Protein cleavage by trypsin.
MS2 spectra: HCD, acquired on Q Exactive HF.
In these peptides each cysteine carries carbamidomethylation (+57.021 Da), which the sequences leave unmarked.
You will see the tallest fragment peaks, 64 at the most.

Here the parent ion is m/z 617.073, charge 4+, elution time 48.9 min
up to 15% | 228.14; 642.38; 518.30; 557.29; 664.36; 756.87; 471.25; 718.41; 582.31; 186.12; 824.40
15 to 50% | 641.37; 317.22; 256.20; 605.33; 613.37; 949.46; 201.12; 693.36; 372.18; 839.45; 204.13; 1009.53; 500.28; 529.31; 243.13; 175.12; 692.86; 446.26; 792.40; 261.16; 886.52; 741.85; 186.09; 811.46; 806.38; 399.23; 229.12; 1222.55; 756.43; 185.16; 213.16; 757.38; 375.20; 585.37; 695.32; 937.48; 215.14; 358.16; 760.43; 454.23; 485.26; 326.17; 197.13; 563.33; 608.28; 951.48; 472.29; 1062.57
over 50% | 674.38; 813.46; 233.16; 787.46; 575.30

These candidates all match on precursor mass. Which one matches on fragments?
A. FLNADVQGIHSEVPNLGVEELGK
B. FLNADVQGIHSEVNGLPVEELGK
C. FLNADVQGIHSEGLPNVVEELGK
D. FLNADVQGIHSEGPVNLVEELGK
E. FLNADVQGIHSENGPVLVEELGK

Option E. Tally of matched b and y ions: 8 for A, 8 for B, 8 for C, 9 for D and 11 for E.

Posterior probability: 0.99
Peak identities: y2-H2O 186.12 | y2 204.13 | a2 233.16 | b2 261.16 | y3 317.22 | VEE internal 358.16 | EEL internal 372.18 | b3 375.20 | y4 446.26 | y5-H2O 557.29 | y5 575.30 | y6 674.38 | b14 2+ 741.85 | y7 787.46 | y16 2+ 839.45 | y8 886.52 | b18-NH3 2+ 937.48